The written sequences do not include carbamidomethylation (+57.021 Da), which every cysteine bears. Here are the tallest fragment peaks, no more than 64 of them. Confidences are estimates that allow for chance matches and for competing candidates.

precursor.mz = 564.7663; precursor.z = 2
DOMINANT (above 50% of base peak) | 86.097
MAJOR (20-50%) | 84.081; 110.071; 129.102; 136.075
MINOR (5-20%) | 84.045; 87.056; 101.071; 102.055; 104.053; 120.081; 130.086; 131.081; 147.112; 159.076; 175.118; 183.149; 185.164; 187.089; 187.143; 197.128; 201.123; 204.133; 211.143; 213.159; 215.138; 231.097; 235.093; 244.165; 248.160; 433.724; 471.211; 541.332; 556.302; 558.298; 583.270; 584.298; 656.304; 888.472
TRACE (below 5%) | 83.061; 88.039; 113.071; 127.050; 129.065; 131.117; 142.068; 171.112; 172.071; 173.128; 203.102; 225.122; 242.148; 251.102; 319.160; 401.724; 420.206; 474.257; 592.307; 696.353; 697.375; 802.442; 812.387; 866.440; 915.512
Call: MMPIYQAM(+15.99)K (confidence 90%)
Elemental formula: C49H81N11O13S3
Theoretical neutral mass: 1127.5177 Da
Protein's organism: Sparus aurata
Precursor neutral mass: 1127.518 Da
Identified fragments: 84.045 = immonium Q-NH3, 84.081 = immonium K-NH3, 86.097 = immonium L/I, 101.071 = immonium Q, 104.053 = immonium M, 129.102 = y1-H2O, 130.086 = y1-NH3, 136.075 = immonium Y, 147.112 = y1, 235.093 = a2, 401.724 = y7-CH4SO 2+, 433.724 = y7 2+, 592.307 = y5-CH4SO, 656.304 = y5, 802.442 = y7-CH4SO, 866.440 = y7

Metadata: Species sampled: Sparus aurata. Sample details: material: skin mucus; treatment: hypoxia. The peptides result from digestion with trypsin. Acquired on Q Exactive.